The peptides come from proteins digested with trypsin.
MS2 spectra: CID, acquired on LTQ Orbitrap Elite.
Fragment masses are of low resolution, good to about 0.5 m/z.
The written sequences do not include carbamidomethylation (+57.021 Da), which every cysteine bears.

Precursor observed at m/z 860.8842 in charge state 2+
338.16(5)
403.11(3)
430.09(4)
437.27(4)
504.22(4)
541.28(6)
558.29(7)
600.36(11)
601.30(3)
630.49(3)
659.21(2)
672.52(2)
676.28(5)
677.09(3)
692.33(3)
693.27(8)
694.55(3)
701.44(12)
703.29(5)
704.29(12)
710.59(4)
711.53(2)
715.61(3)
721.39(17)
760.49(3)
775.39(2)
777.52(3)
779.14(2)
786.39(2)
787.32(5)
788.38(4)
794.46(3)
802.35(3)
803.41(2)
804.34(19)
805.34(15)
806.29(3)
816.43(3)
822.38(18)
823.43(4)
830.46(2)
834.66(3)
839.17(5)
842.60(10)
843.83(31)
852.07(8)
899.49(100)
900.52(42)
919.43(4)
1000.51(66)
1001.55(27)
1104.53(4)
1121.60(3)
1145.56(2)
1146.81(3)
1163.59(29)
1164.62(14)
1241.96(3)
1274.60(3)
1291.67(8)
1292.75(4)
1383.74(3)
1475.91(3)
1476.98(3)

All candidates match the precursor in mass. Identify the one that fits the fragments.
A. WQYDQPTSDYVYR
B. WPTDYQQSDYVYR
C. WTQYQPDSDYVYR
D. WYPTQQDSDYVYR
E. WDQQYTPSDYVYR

WDQQYTPSDYVYR, labeled E. Matched b and y ions per candidate: 11 for A, 8 for B, 9 for C, 11 for D and 17 for E.

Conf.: confident
Fragment assignments: y2 338.16, y3 437.27, y4 600.36, y6 802.35, y7 899.49, y8 1000.51, y9 1163.59, y10 1291.67, b3 430.09, b4 558.29, b5 721.39, b6 822.38, b7 919.43, b9 1121.60, b11 1383.74, y9-H2O 1145.56, y10-NH3 1274.60, y11-H2O^2 701.44, b4-NH3 541.28, b5-H2O 703.29, b5-NH3 704.29, b6-H2O 804.34, b9-NH3 1104.53, a5 693.27, prec-H2O^2 852.07, y4 isotope 601.30, b6 isotope 823.43, y7 isotope 900.52, y8 isotope 1001.55, y9 isotope 1164.62, y10 isotope 1292.75